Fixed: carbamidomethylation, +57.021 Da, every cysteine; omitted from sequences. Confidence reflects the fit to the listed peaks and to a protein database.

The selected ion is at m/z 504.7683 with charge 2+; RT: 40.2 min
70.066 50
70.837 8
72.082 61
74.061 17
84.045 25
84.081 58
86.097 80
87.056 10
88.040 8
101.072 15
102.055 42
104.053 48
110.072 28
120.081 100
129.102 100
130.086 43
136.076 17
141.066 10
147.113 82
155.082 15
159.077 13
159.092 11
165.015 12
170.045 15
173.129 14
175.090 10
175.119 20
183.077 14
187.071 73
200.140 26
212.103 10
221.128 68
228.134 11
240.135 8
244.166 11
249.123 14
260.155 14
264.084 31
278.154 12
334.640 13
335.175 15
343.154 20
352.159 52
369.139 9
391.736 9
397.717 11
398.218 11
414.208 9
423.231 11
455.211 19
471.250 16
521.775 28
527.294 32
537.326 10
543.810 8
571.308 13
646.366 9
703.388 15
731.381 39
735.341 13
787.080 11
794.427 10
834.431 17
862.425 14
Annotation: y1 (147.113); y2 (278.154); y3 (335.175); b4 (414.208); b5 (527.294); b7 (731.381); b8 (862.425); y1-H2O (129.102); y1-NH3 (130.086); a7 (703.388); a8 (834.431); Imm-E-H2O (84.045); Imm-K-NH3 (84.081); Imm-L/I (86.097); Imm-E (102.055); Imm-M (104.053); Imm-F (120.081)
Sequence: RGEALFGMK 0.99
Chemical formula: C44H73N13O12S; Share of listed intensity explained: 45%; Backbone bonds with an ion: 5 of 8; Measured neutral mass: 1007.522 Da; Order not fixed by the main ion series: R1-A4

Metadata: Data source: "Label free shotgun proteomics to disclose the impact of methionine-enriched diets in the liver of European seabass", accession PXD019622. The sample was taken from Dicentrarchus labrax. The sample: material: liver; time: 85 days of feeding. The peptides result from digestion with trypsin. Data were collected on Q Exactive.